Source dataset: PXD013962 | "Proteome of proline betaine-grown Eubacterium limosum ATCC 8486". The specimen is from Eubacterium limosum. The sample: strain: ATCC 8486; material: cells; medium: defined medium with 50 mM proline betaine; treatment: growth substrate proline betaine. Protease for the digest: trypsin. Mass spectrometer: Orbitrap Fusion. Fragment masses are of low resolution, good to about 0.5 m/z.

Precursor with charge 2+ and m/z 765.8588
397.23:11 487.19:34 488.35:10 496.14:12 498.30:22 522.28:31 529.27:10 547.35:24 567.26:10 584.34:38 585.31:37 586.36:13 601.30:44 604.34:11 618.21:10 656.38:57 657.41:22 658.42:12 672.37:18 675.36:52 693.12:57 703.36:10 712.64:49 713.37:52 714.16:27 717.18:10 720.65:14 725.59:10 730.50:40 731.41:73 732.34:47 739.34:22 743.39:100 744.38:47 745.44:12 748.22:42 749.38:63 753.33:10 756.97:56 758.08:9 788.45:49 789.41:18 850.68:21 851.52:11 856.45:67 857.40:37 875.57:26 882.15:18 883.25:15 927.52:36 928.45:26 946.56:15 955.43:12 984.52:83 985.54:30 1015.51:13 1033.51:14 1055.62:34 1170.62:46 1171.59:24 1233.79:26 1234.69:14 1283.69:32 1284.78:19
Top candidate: SC[Carbamidomethyl]IDAGAISASTSYK, 0.99
Mods: carbamidomethylation on C2 | Molecular formula: C63H103N17O25S | Calculated monoisotopic mass: 1529.7032 Da | Precursor mass error: -0.1 ppm | Bonds covered: 11 of 14 | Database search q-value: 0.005 | Residues the ladder does not order: S1-C2, S13-K15
Labelled peaks:
397.23 11 y3
487.19 34 unassigned
488.35 10 unassigned
496.14 12 unassigned
498.30 22 y4
522.28 31 unassigned
529.27 10 b5-H2O
547.35 24 b5
567.26 10 unassigned
584.34 38 unassigned
585.31 37 unassigned
586.36 13 unassigned
601.30 44 unassigned
604.34 11 b6
618.21 10 unassigned
656.38 57 y6
657.41 22 y6 13C
658.42 12 unassigned
672.37 18 unassigned
675.36 52 b7
693.12 57 unassigned
703.36 10 unassigned
712.64 49 unassigned
713.37 52 unassigned
714.16 27 unassigned
717.18 10 unassigned
720.65 14 unassigned
725.59 10 unassigned
730.50 40 unassigned
731.41 73 unassigned
732.34 47 unassigned
739.34 22 unassigned
743.39 100 y7
744.38 47 y7 13C
745.44 12 unassigned
748.22 42 unassigned
749.38 63 unassigned
753.33 10 unassigned
756.97 56 prec-H2O^2
758.08 9 unassigned
788.45 49 b8
789.41 18 b8 13C
850.68 21 unassigned
851.52 11 unassigned
856.45 67 y8
857.40 37 y8 13C
875.57 26 b9
882.15 18 unassigned
883.25 15 unassigned
927.52 36 y9
928.45 26 unassigned
946.56 15 b10
955.43 12 unassigned
984.52 83 y10
985.54 30 y10 13C
1015.51 13 b11-H2O
1033.51 14 b11
1055.62 34 y11
1170.62 46 y12
1171.59 24 y12 13C
1233.79 26 unassigned
1234.69 14 unassigned
1283.69 32 y13
1284.78 19 y13 13C